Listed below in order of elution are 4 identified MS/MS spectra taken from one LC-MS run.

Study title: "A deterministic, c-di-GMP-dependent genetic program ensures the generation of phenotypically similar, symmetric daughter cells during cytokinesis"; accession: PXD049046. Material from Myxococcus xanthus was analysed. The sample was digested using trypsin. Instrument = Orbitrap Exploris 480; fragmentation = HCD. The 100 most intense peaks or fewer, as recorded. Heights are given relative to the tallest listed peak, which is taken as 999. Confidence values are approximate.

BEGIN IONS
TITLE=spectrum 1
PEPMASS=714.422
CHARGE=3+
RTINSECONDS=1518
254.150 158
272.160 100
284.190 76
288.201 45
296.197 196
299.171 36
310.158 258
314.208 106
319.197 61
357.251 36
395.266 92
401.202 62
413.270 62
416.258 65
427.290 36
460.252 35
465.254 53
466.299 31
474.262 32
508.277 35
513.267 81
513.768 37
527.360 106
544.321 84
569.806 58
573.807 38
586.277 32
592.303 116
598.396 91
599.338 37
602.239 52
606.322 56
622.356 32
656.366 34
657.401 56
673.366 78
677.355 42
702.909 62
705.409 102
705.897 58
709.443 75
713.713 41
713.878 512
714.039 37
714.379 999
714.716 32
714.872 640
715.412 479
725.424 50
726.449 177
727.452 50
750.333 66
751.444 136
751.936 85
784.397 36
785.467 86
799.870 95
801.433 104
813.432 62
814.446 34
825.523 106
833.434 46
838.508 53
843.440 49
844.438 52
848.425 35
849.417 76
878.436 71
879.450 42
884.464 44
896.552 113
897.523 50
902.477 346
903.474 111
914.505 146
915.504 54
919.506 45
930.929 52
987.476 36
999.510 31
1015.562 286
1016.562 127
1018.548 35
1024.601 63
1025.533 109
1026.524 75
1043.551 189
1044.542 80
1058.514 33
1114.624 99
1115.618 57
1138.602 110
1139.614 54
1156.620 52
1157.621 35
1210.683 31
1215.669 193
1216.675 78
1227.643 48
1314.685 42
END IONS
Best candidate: VAPVVSSPPPSVQAVQAPAIVK (confidence 90%)
Monoisotopic mass: 2140.2256 Da; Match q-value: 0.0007
Assigned peaks: 413.270: y8(2+), 466.299: b5, 527.360: y5, 598.396: y6, 622.356: b7-H2O, 702.909: y14(2+), 726.449: y7, 727.452: y7 iso1, 751.444: y15(2+), 825.523: y8, 896.552: y9, 1018.548: b11, 1024.601: y10

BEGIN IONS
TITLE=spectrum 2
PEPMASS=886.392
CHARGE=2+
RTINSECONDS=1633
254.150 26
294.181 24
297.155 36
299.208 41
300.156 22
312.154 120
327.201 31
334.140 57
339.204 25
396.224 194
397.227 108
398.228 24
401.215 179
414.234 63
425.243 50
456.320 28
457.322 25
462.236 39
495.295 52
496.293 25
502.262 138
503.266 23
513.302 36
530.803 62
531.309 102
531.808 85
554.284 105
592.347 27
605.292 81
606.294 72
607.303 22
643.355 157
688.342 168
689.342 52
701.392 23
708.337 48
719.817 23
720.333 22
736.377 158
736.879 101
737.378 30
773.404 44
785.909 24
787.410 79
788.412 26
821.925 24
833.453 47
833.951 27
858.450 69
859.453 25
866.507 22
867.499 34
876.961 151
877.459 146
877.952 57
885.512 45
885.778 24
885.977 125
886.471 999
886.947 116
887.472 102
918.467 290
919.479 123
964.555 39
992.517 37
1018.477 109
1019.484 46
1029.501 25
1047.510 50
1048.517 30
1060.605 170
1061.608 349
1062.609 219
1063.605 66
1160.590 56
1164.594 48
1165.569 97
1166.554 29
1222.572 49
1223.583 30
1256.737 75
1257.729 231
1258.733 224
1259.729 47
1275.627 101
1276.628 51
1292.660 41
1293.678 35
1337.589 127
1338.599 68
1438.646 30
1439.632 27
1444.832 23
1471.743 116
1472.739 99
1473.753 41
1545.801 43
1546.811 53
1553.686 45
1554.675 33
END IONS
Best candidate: FADTN[Deamidated]GFC[Carbamidomethyl]AVWTPER (confidence 99%)
Monoisotopic mass: 1770.7672 Da; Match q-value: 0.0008
Assigned peaks: 334.140: b3, 401.215: y3, 502.262: y4, 503.266: y4 iso1, 688.342: y5, 689.342: y5 iso1, 719.817: y12(2+), 787.410: y6, 788.412: y6 iso1, 858.450: y7, 859.453: y7 iso1, 1018.477: y8, 1019.484: y8 iso1, 1222.572: y10, 1223.583: y10 iso1, 1337.589: y11, 1338.599: y11 iso1, 1438.646: y12, 1553.686: y13

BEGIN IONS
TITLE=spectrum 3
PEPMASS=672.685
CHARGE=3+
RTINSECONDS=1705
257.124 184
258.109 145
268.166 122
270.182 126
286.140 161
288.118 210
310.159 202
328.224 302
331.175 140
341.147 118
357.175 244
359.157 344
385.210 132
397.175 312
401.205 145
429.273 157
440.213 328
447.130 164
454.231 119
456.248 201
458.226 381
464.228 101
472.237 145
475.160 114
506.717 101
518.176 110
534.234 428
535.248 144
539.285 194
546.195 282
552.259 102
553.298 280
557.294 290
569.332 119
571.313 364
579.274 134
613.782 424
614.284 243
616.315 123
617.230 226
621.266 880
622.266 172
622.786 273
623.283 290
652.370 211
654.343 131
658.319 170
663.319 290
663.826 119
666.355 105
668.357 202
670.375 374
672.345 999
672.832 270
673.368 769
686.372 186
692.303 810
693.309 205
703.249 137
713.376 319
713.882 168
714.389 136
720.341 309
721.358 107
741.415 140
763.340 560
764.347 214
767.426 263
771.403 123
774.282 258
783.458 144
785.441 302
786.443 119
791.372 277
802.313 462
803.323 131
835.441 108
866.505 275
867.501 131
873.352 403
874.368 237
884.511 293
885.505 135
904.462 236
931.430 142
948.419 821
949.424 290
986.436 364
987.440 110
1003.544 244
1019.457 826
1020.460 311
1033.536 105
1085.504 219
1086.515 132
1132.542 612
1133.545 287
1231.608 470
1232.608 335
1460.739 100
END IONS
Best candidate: TLLTADAVVIAGQAASHC[Trioxidation]VK (confidence 85%)
Monoisotopic mass: 2015.0357 Da
Assigned peaks: 257.124: AGQ internal, 258.109: ADA internal, 270.182: AVV internal, 286.140: DAV internal, 288.118: TAD internal, 328.224: b3, 357.175: ADAV internal, 359.157: TADA internal, 385.210: DAVV internal, 397.175: y3, 401.205: LTAD internal, 429.273: b4, 447.130: ASHC[Trioxidation] internal, 475.160: SHC[Trioxidation]V internal, 534.234: y4, 621.266: y5, 622.266: y5 iso1, 668.357: b7-H2O, 686.372: b7, 692.303: y6, 693.309: y6 iso1, 763.340: y7, 764.347: y7 iso1, 767.426: b8-H2O, 785.441: b8, 786.443: b8 iso1, 866.505: b9-H2O, 867.501: b9-H2O iso1, 874.368: y8-NH3, 884.511: b9, 948.419: y9, 949.424: y9 iso1, 1019.457: y10, 1020.460: y10 iso1, 1132.542: y11, 1133.545: y11 iso1, 1231.608: y12, 1232.608: y12 iso1

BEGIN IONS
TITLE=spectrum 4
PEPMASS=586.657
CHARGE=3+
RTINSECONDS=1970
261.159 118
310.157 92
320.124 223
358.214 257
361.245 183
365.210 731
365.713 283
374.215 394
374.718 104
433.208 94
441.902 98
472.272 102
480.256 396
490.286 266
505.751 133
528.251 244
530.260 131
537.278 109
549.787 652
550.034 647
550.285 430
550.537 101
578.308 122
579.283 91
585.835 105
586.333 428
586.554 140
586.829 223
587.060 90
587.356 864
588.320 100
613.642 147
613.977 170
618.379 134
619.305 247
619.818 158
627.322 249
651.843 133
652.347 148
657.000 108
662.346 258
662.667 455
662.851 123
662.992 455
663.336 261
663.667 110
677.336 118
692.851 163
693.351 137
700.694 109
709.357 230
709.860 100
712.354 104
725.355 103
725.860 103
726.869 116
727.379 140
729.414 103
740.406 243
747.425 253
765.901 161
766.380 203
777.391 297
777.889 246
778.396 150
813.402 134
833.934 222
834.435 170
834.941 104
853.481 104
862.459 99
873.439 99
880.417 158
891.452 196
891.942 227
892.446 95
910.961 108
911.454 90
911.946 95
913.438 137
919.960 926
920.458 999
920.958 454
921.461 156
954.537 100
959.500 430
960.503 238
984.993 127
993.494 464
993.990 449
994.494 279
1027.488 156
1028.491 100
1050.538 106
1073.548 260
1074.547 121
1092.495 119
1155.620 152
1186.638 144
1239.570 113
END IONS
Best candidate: LLLDFGGSTLLVTHDR via the M+1 peak (confidence 90%)
Monoisotopic mass: 1755.9519 Da; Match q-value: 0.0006
Assigned peaks: 528.251: y4, 578.308: y11(2+), 627.322: y5, 651.843: y12(2+), 652.347: y12(2+) iso1, 709.357: y13(2+), 709.860: y13(2+) iso1, 740.406: y6, 765.901: y14(2+), 853.481: y7, 954.537: y8, 1155.620: y11